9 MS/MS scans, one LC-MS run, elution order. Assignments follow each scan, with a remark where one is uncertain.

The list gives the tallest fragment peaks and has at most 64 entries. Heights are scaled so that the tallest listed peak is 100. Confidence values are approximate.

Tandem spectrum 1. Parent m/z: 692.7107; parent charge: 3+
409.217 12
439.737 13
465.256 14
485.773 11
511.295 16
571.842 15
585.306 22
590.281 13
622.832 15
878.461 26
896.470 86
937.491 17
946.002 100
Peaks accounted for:
* 465.256 = b8²⁺
* 622.832 = y11²⁺
* 896.470 = y15²⁺
* 937.491 = y16-NH3²⁺
* 946.002 = y16²⁺
Candidate peptides:
- GKVVERYPPTTSPFQIEK - 0.60
- other - 0.40
Measured neutral mass: 2075.110 Da

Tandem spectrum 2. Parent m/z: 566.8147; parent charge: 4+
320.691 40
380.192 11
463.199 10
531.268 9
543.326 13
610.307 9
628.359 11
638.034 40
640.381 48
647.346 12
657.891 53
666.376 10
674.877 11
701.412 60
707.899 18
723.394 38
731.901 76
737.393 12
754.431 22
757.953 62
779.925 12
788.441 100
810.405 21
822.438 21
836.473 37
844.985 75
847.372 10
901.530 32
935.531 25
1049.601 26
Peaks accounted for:
* 320.691 = y6²⁺
* 463.199 = b4
* 543.326 = y5
* 640.381 = y6
* 674.877 = y13²⁺
* 723.394 = y14-NH3²⁺
* 731.901 = y14²⁺
* 737.393 = y7-NH3
* 754.431 = y7
* 779.925 = y15-NH3²⁺
* 788.441 = y15²⁺
* 836.473 = y8-NH3
* 844.985 = y16²⁺
* 901.530 = y17²⁺
Candidate peptides:
- GYNQILLNARPNGVNPNGKPK - 0.90
Elemental formula: C99H162N32O29
Calculated monoisotopic mass: 2263.2185 Da
Share of listed intensity explained: 57%
Bonds covered: 8 of 20
Measured neutral mass: 2263.230 Da

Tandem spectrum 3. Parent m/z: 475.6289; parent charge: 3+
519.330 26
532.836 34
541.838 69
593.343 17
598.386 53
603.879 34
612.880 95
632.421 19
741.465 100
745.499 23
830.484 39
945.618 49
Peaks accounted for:
* 519.330 = y4
* 532.836 = y9-H2O²⁺
* 541.838 = y9²⁺
* 603.879 = y11-H2O²⁺
* 612.880 = y11²⁺
* 632.421 = y5
* 745.499 = y6
* 945.618 = y8
Candidate peptides:
- SIAAHTVILLMKK - 0.99
Elemental formula: C65H117N17O16S
Calculated monoisotopic mass: 1423.8585 Da
Share of listed intensity explained: 63%
Bonds covered: 6 of 12
Measured neutral mass: 1423.865 Da

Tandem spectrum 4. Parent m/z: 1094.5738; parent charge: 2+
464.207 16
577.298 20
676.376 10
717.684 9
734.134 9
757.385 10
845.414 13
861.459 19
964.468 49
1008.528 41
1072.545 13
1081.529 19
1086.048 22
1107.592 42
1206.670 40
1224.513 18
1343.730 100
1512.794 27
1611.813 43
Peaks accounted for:
* 577.298 = y5
* 676.376 = y6
* 845.414 = b7
* 861.459 = y8
* 964.468 = b8-H2O
* 1008.528 = y9
* 1081.529 = b9
* 1086.048 = prec-NH3²⁺
* 1107.592 = y10
* 1206.670 = y11
* 1343.730 = y12
* 1512.794 = b13
* 1611.813 = b14
Candidate peptides:
- TSWLDNKHVVFGQVIEGMK - 0.90
Elemental formula: C99H154N26O28S
Calculated monoisotopic mass: 2187.1147 Da
Share of listed intensity explained: 85%
Bonds covered: 7 of 18
Measured neutral mass: 2187.133 Da

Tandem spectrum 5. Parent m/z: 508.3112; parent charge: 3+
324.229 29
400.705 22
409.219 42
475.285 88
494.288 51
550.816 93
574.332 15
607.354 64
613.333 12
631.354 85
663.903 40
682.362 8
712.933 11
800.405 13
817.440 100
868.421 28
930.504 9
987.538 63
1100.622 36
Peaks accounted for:
* 324.229 = int. PLI
* 400.705 = y8-NH3²⁺
* 409.219 = y8²⁺
* 475.285 = y14³⁺
* 550.816 = y11²⁺
* 574.332 = y6
* 607.354 = y12²⁺
* 631.354 = y7
* 663.903 = y13²⁺
* 800.405 = y8-NH3
* 817.440 = y8
* 987.538 = y10
* 1100.622 = y11
Candidate peptides:
- VPLILGIWGGKGQGK - 0.99
Elemental formula: C72H119N19O17
Calculated monoisotopic mass: 1521.9031 Da
Share of listed intensity explained: 85%
Bonds covered: 8 of 14
Measured neutral mass: 1521.912 Da

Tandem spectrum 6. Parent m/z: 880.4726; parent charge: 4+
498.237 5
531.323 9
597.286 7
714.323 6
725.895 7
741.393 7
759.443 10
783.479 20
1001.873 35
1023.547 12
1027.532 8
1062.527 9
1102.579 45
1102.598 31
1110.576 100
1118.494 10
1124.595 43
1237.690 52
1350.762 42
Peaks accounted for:
* 531.323 = y4
* 597.286 = b6-NH3
* 725.895 = b14-NH3²⁺
* 759.443 = y6
* 1023.547 = y8
* 1110.576 = y19²⁺
* 1124.595 = y9
* 1237.690 = y10
* 1350.762 = y11
Candidate peptides:
- TISSQPPLKFSLPADNAQSWLLTTYLDKDIR - 0.60
- other - 0.40
Measured neutral mass: 3517.861 Da

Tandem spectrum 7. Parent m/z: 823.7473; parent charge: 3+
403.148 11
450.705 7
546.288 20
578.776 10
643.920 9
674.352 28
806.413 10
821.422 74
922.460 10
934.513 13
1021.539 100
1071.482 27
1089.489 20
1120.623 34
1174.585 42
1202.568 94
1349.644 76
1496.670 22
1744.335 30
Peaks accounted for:
* 403.148 = b4
* 546.288 = y5
* 674.352 = y6
* 821.422 = y7
* 934.513 = y8
* 1021.539 = y9
* 1071.482 = b10-H2O
* 1089.489 = b10
* 1174.585 = a11
* 1202.568 = b11
* 1349.644 = b12
Candidate peptides:
- SADEIQRDSSLFVSIFQAQAEK - 0.90
Elemental formula: C107H169N29O38
Calculated monoisotopic mass: 2468.2183 Da
Share of listed intensity explained: 79%
Bonds covered: 9 of 21
Measured neutral mass: 2468.220 Da

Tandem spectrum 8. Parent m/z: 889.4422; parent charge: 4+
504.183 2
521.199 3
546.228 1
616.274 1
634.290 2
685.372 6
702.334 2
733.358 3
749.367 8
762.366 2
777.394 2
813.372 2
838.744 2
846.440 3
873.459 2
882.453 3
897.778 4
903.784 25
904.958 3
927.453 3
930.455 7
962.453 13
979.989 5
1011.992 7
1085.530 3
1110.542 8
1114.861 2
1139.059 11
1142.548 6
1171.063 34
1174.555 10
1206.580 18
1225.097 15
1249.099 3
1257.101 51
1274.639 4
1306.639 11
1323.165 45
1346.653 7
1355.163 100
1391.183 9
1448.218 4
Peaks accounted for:
* 749.367 = y6
* 846.440 = b8
* 903.784 = y23³⁺
* 927.453 = y24³⁺
* 930.455 = y15-CH4SO²⁺
* 962.453 = y15²⁺
* 979.989 = y16-CH4SO²⁺
* 1011.992 = y16²⁺
* 1085.530 = y17²⁺
* 1114.861 = y29³⁺
* 1139.059 = y19-CH4SO²⁺
* 1142.548 = y18²⁺
* 1171.063 = y19²⁺
* 1206.580 = y20²⁺
* 1225.097 = y21-CH4SO²⁺
* 1257.101 = y21²⁺
* 1274.639 = y22-CH4SO²⁺
* 1306.639 = y22²⁺
* 1323.165 = y23-CH4SO²⁺
* 1346.653 = y23-NH3²⁺
* 1355.163 = y23²⁺
Candidate peptides:
- IVLDGYNAPVTAGNFVDLVERHFYDGM(ox)EIQR - 0.90
Elemental formula: C159H240N42O49S
Calculated monoisotopic mass: 3553.7300 Da
Share of listed intensity explained: 84%
Bonds covered: 12 of 30
Measured neutral mass: 3553.740 Da

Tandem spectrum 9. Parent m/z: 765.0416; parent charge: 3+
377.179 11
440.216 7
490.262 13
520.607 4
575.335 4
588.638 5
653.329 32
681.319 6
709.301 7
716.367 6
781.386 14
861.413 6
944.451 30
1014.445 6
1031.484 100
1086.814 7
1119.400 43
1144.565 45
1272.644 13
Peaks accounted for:
* 377.179 = y3
* 490.262 = y4
* 653.329 = y5
* 709.301 = b6
* 781.386 = y6
* 861.413 = b8-H2O
* 944.451 = y7
* 1014.445 = y8-NH3
* 1031.484 = y8
* 1144.565 = y9
Candidate peptides:
- YTDESLVAAAQLSYQYISDR - 0.90
Elemental formula: C101H153N25O36
Calculated monoisotopic mass: 2292.0910 Da
Share of listed intensity explained: 74%
Bonds covered: 8 of 19
Protein's organism: Arabidopsis thaliana
Measured neutral mass: 2292.103 Da

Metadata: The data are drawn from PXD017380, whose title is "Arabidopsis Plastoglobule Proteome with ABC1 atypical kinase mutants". The origin of the sample is Arabidopsis thaliana. Experimental condition: strain: Col-0; time: 2.5 weeks growth; medium: soil, 16 hour photoperiod. Digestion protease: trypsin. Acquired on Q Exactive.